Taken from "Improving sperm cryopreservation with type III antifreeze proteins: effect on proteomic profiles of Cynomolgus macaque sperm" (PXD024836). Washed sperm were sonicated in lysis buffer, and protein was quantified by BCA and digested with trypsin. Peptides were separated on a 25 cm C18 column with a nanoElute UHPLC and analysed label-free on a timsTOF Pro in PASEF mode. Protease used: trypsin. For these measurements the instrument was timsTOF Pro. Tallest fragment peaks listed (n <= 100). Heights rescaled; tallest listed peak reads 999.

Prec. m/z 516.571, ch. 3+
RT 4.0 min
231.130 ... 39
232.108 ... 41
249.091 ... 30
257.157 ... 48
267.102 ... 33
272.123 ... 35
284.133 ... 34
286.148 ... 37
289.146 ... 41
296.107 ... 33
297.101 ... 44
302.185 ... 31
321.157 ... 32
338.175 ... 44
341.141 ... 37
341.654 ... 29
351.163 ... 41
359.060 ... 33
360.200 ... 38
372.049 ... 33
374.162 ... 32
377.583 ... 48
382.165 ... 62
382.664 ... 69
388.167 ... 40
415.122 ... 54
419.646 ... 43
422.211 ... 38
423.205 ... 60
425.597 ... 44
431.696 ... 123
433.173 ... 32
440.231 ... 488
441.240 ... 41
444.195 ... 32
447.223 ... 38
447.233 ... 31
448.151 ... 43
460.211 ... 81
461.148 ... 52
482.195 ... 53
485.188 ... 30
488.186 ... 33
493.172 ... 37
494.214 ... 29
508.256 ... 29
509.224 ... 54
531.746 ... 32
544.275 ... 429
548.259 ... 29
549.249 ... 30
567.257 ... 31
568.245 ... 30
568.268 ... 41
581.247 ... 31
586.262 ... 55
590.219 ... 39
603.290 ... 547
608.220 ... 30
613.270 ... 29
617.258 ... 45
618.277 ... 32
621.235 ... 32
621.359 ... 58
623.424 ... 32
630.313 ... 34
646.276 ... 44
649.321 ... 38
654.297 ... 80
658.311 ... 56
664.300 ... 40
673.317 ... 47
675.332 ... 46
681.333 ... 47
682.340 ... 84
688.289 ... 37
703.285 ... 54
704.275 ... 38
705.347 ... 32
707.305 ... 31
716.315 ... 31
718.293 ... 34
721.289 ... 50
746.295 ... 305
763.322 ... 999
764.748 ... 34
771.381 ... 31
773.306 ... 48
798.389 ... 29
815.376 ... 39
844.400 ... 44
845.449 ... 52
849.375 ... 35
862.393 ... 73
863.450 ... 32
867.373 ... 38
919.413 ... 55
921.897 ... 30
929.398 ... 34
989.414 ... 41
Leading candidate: QFHAT[Dehydrated]HYHPSNAR
Confidence in the match: less likely, 35%
Neutral mass: 1546.691 Da
Assignments: y5 544.275, b10-NH3++ 586.262, y6 681.333, y7 844.400, y10++ 568.268, y6-NH3 664.300, b7 867.373, y3 360.200, b7-H2O 849.375, b5++ 284.133, y4 447.233, b5 567.257, b5-H2O 549.249, b8-NH3++ 494.214